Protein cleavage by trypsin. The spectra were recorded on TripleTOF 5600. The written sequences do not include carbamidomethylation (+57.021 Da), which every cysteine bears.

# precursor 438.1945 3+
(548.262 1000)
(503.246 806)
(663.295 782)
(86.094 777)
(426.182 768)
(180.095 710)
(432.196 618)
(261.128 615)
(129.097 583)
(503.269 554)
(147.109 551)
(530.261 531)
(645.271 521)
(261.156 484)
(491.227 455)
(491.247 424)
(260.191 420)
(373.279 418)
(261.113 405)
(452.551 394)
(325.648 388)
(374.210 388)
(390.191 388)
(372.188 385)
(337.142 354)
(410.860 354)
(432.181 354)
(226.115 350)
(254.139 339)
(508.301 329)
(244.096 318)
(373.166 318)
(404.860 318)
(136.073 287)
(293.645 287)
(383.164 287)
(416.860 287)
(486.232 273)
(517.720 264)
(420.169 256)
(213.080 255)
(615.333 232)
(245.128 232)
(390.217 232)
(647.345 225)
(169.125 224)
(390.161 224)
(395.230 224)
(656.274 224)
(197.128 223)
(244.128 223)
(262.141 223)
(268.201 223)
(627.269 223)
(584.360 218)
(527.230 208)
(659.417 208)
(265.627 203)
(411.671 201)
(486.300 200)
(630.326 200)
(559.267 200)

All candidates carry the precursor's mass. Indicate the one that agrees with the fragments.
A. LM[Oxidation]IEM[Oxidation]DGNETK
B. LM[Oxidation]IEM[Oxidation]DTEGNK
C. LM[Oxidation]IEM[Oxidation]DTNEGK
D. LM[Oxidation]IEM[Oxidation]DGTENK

Option D. b and y ions matched: 6 for A, 6 for B, 5 for C and 8 for D.

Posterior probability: 99%
Peak assignments: 548.262 [y5], 503.246 [b4], 663.295 [y6], 86.094 [Imm-L/I], 432.196 [prec-H2O³⁺], 261.128 [b2], 530.261 [y5-H2O], 645.271 [y6-H2O], 261.156 [y2], 491.247 [y4], 374.210 [b3], 390.191 [y3], 372.188 [y3-H2O], 373.166 [y3-NH3], 517.720 [y9-H2O²⁺], 197.128 [b2-CH4SO], 244.128 [y2-NH3]